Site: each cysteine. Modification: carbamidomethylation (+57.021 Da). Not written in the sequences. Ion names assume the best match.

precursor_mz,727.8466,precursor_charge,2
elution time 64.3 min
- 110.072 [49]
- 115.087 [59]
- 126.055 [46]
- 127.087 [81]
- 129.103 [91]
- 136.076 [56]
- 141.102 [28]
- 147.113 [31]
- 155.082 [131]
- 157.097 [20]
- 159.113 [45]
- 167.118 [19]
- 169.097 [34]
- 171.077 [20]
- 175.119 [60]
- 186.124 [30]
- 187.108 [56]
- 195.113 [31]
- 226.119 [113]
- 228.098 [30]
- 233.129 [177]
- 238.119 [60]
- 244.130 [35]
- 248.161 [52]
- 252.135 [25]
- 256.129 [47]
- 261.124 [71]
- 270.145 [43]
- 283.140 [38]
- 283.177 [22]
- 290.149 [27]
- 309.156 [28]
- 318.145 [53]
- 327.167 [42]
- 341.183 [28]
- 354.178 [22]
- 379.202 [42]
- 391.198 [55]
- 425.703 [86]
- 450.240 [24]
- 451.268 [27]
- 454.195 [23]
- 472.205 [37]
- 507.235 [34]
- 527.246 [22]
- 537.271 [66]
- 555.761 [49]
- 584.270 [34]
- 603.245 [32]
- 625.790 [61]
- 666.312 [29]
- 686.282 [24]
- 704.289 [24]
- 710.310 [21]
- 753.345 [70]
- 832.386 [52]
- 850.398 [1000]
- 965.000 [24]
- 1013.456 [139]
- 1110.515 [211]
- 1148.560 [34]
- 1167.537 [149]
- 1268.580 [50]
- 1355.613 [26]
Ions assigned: [(147.11, "y1"), (248.16, "y2"), (379.20, "y3"), (450.24, "y4"), (537.27, "y5"), (666.31, "y6"), (753.35, "y7"), (850.40, "y8"), (425.70, "y8^2"), (1013.46, "y9"), (507.24, "y9^2"), (1110.52, "y10"), (555.76, "y10^2"), (1167.54, "y11"), (584.27, "y11^2"), (1268.58, "y12"), (1355.61, "y13"), (187.11, "b2"), (129.10, "y1-18"), (832.39, "y8-18"), (625.79, "y12-18^2"), (169.10, "b2-18"), (270.15, "b3-18"), (327.17, "b4-18"), (159.11, "a2"), (127.09, "int. GP-28"), (155.08, "int. GP"), (233.13, "int. PY-28"), (238.12, "int. TGP-18"), (256.13, "int. TGP"), (261.12, "int. PY"), (318.15, "int. GPY"), (472.21, "int. PSESA"), (603.25, "int. PSESAM"), (136.08, "immonium Y")]
Interpretation: VSTGPYPSESAMTK (confidence 99%)
Modified residues: none
Chemical formula: C62H99N15O23S
Mass error: +1.9 ppm
Backbone bonds with an ion: 13 of 13
Precursor neutral mass: 1453.679 Da
Order not shown by the fragments: none

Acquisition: Sample from Homo sapiens. Sample details: material: stimulated saliva; extract: LysC and trypsin digest; method: nano-LC C18 reversed phase, Q Exactive HF, top12 DDA HCD. Fragmentation: HCD.